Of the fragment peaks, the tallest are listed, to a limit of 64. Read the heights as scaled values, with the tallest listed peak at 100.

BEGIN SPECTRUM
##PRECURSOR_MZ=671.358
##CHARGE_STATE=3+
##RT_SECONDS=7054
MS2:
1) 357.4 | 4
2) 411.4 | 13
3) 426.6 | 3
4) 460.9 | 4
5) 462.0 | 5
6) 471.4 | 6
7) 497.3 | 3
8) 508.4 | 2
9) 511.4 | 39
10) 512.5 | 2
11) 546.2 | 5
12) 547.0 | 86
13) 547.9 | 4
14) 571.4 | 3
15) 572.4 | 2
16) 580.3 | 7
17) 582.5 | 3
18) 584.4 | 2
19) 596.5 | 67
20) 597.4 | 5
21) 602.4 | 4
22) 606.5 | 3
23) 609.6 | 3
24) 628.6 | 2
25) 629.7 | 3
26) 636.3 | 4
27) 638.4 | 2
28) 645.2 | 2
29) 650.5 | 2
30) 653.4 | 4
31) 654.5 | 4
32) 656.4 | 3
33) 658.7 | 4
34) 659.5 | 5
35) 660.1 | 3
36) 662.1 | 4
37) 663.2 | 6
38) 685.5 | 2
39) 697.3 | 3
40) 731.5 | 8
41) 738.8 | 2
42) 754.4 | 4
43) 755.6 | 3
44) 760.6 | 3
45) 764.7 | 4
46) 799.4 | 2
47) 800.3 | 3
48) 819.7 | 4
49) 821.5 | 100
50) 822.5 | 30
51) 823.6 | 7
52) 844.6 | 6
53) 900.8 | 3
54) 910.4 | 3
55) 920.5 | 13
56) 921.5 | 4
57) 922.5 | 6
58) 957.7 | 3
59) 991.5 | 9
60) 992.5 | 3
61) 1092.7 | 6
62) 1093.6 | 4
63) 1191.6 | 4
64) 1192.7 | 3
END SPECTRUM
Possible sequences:
1) C[+57.0215]PALAAIGPAVAVPDYASLR [strong]
Mods: carbamidomethylation on C1
Molecular formula: C90H146N24O26S
Calculated mass: 2011.0561 Da
Cleavages seen: 7 of 19
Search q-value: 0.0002
Precursor neutral mass: 2011.052 Da
Order not fixed by the main ion series: C1-A6, P9-A10, P14-R20
Annotation:
| m/z | ion |
|---|---|
| 821.5 | y(7) |
| 411.4 | y(7)++ |
| 920.5 | y(8) |
| 991.5 | y(9) |
| 584.4 | b(6) |
| 697.3 | b(7) |
| 754.4 | b(8) |
| 922.5 | b(10) |
| 511.4 | b(11)++ |
| 1092.7 | b(12) |
| 547.0 | b(12)++ |
| 1191.6 | b(13) |
| 596.5 | b(13)++ |
| 822.5 | y(7) 13C |
| 921.5 | y(8) 13C |
| 992.5 | y(9) 13C |
| 1093.6 | b(12) 13C |
| 1192.7 | b(13) 13C |

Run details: Species: Magallana gigas. Experimental condition: material: gill mitochondria; extract: phosphoprotein-enriched mitochondrial proteins. The proteins were cleaved with trypsin. Fragmentation technique: CID. Fragments were measured at unit resolution, so match them within 0.5 m/z.